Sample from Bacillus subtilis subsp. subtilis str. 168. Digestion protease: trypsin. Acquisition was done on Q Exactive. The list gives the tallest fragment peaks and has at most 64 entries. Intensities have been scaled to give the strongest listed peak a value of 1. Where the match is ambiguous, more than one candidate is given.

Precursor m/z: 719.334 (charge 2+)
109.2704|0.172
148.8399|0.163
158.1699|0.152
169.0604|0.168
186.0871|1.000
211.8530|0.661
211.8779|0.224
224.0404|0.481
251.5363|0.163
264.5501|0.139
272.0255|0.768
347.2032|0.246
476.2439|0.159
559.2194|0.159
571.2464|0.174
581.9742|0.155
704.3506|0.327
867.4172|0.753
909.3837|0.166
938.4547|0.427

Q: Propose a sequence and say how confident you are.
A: ANADQAYDLETAR (prob. 0.99)

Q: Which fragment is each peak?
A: 186.0871 = b2+; 867.4172 = y7+; 938.4547 = y8+; 704.3506 = y6+; 347.2032 = y3+; 571.2464 = b6+; 169.0604 = b2-NH3+; 476.2439 = y4+

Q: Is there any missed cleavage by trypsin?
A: No site was missed.

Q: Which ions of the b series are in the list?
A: b2 and b6.

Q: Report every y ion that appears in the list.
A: y3, y4, y6, y7 and y8.